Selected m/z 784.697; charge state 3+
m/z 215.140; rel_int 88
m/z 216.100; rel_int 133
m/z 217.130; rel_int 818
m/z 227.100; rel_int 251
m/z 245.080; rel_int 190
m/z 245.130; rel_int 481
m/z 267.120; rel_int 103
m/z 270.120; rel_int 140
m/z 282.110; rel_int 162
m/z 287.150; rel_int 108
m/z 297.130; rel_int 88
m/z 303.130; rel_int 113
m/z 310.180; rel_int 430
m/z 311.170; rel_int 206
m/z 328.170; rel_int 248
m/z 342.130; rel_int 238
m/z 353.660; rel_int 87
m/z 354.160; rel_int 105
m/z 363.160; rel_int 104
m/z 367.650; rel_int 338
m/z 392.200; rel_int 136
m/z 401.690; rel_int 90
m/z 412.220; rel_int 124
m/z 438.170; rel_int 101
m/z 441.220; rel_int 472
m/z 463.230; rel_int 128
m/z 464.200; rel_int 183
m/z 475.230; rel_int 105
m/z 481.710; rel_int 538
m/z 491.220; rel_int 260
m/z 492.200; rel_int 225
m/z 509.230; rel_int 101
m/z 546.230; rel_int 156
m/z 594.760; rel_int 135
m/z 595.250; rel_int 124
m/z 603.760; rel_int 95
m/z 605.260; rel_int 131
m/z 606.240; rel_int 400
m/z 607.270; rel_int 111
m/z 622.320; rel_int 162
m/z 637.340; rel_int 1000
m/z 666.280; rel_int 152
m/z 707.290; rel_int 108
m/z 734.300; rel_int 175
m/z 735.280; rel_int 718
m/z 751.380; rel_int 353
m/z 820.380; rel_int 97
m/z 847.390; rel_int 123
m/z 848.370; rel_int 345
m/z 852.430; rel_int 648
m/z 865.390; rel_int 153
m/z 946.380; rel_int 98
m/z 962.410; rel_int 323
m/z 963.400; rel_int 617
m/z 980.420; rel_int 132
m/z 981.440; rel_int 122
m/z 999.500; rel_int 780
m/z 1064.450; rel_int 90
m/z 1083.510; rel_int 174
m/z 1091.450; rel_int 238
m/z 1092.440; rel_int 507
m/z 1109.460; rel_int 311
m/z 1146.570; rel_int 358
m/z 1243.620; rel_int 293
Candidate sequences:
  QWGHNELDEPFFTNPVMYK (0.99)
Elemental formula: C109H150N26O31S | Monoisotopic mass: 2351.0681 Da | Share of listed intensity explained: 78% | Bond coverage: 11 of 18 | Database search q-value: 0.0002 | Precursor neutral mass: 2351.069 Da
Annotation: 637.340 -> y5+, 999.500 -> y8+, 735.280 -> b6-NH3+, 852.430 -> y7+, 963.400 -> b8-NH3+, 481.710 -> b8-H2O++, 1092.440 -> b9-NH3+, 245.130 -> PF internal, 441.220 -> y3+, 310.180 -> y2+, 606.240 -> b5-NH3+, 1146.570 -> y9+, 751.380 -> y6+, 848.370 -> b7-NH3+, 367.650 -> b6-H2O++, 962.410 -> b8-H2O+, 1109.460 -> b9+, 1243.620 -> y10+, 491.220 -> b4-H2O+, 328.170 -> PVM internal, 1091.450 -> b9-H2O+, 342.130 -> DEP internal, 492.200 -> b4-NH3+, 311.170 -> NPV internal, 734.300 -> b6-H2O+, 622.320 -> y10++, 546.230 -> b9-H2O++, 865.390 -> b7+, 392.200 -> PFF internal, 594.760 -> b10-H2O++, 216.100 -> TN internal, 980.420 -> b8+, 605.260 -> b5-H2O+, 412.220 -> TNPV internal, 595.250 -> b10-NH3++, 847.390 -> b7-H2O+, 303.130 -> b5-H2O++, 287.150 -> a2+, 354.160 -> b3-H2O+, 509.230 -> b4+, 603.760 -> b10++, 297.130 -> b2-H2O+

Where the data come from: Source organism: Rattus norvegicus. Enzymatic digestion was performed using trypsin. Spectra from Q Exactive HF-X.